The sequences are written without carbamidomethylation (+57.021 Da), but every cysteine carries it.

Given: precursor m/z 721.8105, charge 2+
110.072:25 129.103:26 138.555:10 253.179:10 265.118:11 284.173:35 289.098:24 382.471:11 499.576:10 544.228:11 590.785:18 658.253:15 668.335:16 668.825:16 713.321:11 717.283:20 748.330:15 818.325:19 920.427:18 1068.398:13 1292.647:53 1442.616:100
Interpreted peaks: [(284.173, "y2"), (920.427, "y8"), (289.098, "b2"), (717.283, "b6"), (818.325, "b7"), (129.103, "y1-H2O"), (1442.616, "prec"), (110.072, "imm H")]
Likeliest peptide: [Carbamyl]-MNFSHGTPEDHK
Confidence: very weak, 35%
Competing matches: none found
Neutral mass: 1441.606 Da

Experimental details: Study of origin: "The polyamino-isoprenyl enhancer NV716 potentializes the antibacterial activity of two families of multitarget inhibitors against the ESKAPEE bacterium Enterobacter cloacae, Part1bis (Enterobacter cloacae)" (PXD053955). The biological material was derived from Enterobacter cloacae. Recorded for this sample: strain: ATCC 23355; material: cell lysate; extract: streptavidin enrichment of click-labelled proteins. The protein sample was treated with trypsin for digestion. The data come from Q Exactive Plus. Peaks come from MaxQuant's processed lists, in which most multiply charged fragments are given as 1+.